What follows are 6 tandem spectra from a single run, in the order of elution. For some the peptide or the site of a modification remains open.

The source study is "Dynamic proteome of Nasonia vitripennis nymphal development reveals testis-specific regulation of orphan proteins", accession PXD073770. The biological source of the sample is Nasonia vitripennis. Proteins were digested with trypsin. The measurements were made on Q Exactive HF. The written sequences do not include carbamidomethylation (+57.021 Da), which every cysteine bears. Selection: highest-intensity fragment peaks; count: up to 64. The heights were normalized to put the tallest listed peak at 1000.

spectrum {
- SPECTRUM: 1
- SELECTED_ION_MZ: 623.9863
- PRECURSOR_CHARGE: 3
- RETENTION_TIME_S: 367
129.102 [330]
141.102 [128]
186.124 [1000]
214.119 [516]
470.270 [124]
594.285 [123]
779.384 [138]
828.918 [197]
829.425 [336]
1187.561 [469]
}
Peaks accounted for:
- 129.102: y1-H2O
- 186.124: a2
- 214.119: b2
- 470.270: internal-VNKQ
- 594.285: y10^2
- 779.384: y13^2
- 828.918: y14^2
- 829.425: y14^2 iso1
- 1187.561: y10
Putative IDs:
1. NVVNKQPSNEDNKQQK	0.60

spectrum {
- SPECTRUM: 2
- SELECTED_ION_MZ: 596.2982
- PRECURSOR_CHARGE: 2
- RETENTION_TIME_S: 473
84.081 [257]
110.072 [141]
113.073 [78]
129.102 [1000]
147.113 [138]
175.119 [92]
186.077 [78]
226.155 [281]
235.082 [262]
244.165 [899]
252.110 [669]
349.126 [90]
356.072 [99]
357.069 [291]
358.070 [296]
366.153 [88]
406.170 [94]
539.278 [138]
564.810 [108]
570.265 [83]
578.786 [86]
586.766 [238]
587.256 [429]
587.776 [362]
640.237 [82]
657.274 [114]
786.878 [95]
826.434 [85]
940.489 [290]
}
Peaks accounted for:
- 84.081: immonium K-NH3
- 110.072: immonium H
- 129.102: y1-H2O
- 147.113: y1
- 226.155: y2-H2O
- 235.082: b2-NH3
- 244.165: y2
- 252.110: b2
- 349.126: b3-NH3
- 366.153: b3
- 406.170: internal-NQY
- 539.278: y8^2
- 657.274: b5
- 940.489: y7
Putative IDs:
1. NHNQYYKPK	0.99
Intensity explained: 64%

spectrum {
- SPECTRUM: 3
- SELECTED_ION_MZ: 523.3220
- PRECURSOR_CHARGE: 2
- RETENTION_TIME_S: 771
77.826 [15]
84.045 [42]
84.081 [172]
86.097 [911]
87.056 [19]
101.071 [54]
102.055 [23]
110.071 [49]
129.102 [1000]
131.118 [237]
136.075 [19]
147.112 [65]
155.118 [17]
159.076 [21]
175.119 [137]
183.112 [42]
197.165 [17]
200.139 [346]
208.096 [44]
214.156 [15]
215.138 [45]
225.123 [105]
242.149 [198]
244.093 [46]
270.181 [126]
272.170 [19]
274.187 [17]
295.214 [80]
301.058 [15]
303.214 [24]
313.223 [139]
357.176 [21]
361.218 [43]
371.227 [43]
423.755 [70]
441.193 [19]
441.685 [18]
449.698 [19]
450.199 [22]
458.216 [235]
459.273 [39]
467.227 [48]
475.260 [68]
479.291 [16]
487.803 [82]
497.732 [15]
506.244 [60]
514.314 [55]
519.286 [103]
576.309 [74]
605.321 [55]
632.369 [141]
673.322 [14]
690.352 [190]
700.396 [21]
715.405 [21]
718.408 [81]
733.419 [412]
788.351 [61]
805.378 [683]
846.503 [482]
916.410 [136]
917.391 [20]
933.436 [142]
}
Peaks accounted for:
- 84.045: immonium E-H2O
- 84.081: immonium K-NH3
- 86.097: immonium L/I
- 102.055: immonium E
- 129.102: y1-H2O
- 147.112: y1
- 183.112: b2-NH3
- 200.139: b2
- 295.214: b3-H2O
- 303.214: y2
- 313.223: b3
- 423.755: y7^2
- 479.291: y8-NH3^2
- 487.803: y8^2
- 514.314: parent-H2O^2
- 519.286: y4
- 632.369: y5
- 715.405: y6-H2O
- 733.419: y6
- 846.503: y7
Putative IDs:
1. AKLTLSERK	0.99
Intensity explained: 56%
Another precursor seems to contribute: IQDNTNSVR (2+, m/z 523.76): y1 175.119, b2 242.149, y2 274.187, b3 357.176, y3 361.218, y4 475.260, y5 576.309, y6 690.352, y7 805.378, y8 933.436

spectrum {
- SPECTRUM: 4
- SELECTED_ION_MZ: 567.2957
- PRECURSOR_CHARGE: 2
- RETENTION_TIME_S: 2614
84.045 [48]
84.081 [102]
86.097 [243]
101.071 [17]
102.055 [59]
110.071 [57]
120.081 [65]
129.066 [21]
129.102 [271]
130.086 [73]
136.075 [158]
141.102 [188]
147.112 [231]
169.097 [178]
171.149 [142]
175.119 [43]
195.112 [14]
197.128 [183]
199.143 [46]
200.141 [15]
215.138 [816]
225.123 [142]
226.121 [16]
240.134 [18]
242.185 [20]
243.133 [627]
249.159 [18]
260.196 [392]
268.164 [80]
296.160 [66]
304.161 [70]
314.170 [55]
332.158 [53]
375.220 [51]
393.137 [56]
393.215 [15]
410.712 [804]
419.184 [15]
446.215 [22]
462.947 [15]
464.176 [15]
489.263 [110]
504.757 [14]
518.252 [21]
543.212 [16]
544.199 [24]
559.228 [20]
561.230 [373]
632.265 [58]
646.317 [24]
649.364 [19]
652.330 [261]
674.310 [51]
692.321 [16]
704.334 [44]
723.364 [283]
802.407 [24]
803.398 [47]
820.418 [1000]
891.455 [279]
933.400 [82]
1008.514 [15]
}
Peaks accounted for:
- 84.045: immonium E-H2O
- 84.081: immonium K-NH3
- 86.097: immonium L/I
- 102.055: a1
- 129.102: y1-H2O
- 130.086: y1-NH3
- 136.075: immonium Y
- 141.102: internal-AP-CO
- 147.112: y1
- 169.097: internal-AP
- 215.138: a2
- 225.123: b2-H2O
- 240.134: internal-APA
- 242.185: y2-H2O
- 243.133: b2
- 260.196: y2
- 296.160: b3-H2O
- 314.170: b3
- 332.158: internal-PAY
- 375.220: y3
- 393.137: internal-YND
- 393.215: b4-H2O
- 410.712: y7^2
- 464.176: internal-AYND
- 489.263: y4
- 561.230: internal-PAYND
- 652.330: y5
- 674.310: internal-PAYNDL
- 723.364: y6
- 802.407: y7-H2O
- 803.398: y7-NH3
- 820.418: y7
- 891.455: y8
Putative IDs:
1. ELAPAYNDLK	0.99
Intensity explained: 86%
Another precursor seems to contribute: VVNDWVDER (2+, m/z 566.27): y1 175.119, b2 199.143, y2 304.161, y3 419.184, y4 518.252, y5 704.334, y7 933.400

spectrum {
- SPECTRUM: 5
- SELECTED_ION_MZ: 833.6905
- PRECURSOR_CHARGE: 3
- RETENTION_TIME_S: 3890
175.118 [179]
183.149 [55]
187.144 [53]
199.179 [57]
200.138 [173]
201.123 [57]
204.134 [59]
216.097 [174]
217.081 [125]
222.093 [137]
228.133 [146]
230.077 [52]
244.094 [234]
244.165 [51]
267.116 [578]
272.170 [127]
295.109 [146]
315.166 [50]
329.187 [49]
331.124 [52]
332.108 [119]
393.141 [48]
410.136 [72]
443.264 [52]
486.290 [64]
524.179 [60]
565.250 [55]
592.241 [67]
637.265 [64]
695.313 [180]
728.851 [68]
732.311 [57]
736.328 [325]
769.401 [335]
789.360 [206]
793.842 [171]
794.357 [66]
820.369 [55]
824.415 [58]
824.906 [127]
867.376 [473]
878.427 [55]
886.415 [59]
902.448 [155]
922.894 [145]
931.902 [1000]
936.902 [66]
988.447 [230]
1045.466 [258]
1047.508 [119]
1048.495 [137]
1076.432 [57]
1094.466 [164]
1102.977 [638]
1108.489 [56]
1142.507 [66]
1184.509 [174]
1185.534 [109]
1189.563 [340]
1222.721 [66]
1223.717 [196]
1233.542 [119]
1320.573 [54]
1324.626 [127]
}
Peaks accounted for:
- 175.118: y1
- 200.138: internal-NI-CO
- 216.097: internal-NE-CO
- 217.081: internal-DT
- 228.133: internal-NI
- 230.077: internal-DN
- 244.094: internal-NE
- 267.116: a2
- 295.109: b2
- 393.141: internal-YDN
- 410.136: b3
- 524.179: b4
- 565.250: y9^2
- 637.265: b5
- 695.313: y6
- 736.328: y12^2
- 793.842: y13^2
- 867.376: y14^2
- 922.894: y15-H2O^2
- 931.902: y15^2
- 988.447: y16^2
- 1045.466: y17^2
- 1094.466: y18-NH3^2
- 1102.977: y18^2
- 1184.509: y19^2
Putative IDs:
1. MYDNIEFDVNEYRDTCGTTR	0.99
Intensity explained: 61%

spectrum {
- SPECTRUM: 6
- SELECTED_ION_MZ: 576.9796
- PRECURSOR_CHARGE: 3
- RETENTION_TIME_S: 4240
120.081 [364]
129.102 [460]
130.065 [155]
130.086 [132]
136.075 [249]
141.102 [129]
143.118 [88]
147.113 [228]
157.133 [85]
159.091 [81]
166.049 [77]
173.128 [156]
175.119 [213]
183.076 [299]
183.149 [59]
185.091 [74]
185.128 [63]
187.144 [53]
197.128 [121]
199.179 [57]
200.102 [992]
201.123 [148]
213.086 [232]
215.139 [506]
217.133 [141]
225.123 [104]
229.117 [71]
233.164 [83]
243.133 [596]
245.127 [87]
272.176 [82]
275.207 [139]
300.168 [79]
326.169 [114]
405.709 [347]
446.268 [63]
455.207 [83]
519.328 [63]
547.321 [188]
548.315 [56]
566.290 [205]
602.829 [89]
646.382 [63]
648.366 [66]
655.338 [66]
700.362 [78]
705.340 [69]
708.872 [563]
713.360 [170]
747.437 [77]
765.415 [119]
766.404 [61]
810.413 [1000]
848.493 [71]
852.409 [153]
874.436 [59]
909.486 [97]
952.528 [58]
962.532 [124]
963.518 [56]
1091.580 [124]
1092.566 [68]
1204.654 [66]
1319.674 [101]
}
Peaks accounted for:
- 129.102: y1-H2O
- 130.086: y1-NH3
- 147.113: y1
- 183.076: b2-NH3
- 200.102: b2
- 275.207: y2
- 326.169: internal-IPD
- 519.328: y4
- 602.829: y10^2
- 648.366: y5
- 700.362: y12-NH3^2
- 708.872: y12^2
- 765.415: y13^2
- 848.493: y7
- 962.532: y8
- 1091.580: y9
- 1204.654: y10
- 1319.674: y11
Putative IDs:
1. AQIPDLENSLEMIKK	0.99
Intensity explained: 35%